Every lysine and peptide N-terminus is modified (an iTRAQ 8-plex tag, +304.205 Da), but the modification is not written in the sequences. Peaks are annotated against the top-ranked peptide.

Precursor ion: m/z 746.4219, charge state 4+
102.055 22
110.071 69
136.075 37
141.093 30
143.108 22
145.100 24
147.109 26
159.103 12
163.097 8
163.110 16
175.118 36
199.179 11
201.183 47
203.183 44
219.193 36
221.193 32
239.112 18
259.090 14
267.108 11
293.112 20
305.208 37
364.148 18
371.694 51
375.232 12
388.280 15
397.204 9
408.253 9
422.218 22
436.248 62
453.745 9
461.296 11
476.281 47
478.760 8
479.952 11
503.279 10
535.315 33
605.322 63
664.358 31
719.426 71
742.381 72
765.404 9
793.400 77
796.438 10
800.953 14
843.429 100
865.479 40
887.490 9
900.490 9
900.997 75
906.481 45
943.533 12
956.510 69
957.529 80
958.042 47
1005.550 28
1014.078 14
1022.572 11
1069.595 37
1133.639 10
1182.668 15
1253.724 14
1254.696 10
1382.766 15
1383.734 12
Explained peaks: 175.118 (y1 +R), 375.232 (y3 +SI), 476.281 (y4 +T), 605.322 (y5 +E), 742.381 (y6 +H), 371.694 (y6^2), 843.429 (y7 +T), 422.218 (y7^2), 956.510 (y8 +L), 478.760 (y8^2), 1069.595 (y9 +L), 1182.668 (y10 +L), 1253.724 (y11 +A), 1382.766 (y12 +E), 436.248 (b1 +M), 535.315 (b2 +V), 664.358 (b3 +E), 793.400 (b4 +E), 906.481 (b5 +I), 1005.550 (b6 +V), 719.426 (b7^2 +K), 800.953 (b8^2 +Y), 865.479 (b9^2 +E), 900.997 (b10^2 +A), 957.529 (b11^2 +L), 1014.078 (b12^2 +L), 408.253 (a1), 765.404 (a4), 239.112 (int TH), 259.090 (int EE), 267.108 (int HE), 293.112 (int YE), 364.148 (int YEA), 102.055 (Imm-E), 110.071 (Imm-H), 136.075 (Imm-Y), 305.208 (whole tag)
Rank 1: MVEEIVKYEALLLTHETSIR
Estimated confidence: 0.99
Modifications: only the fixed ones
Elemental formula: C120[13C]14H224N32[15N]2O39S
Theoretical neutral mass: 2981.6721 Da
Matched intensity: 74%
Bonds covered: 18 of 19
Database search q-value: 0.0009
Measured neutral mass: 2981.658 Da
Stretches of unproven order: S18-I19

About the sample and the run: Proteolysis: trypsin. Acquisition instrument: Q Exactive.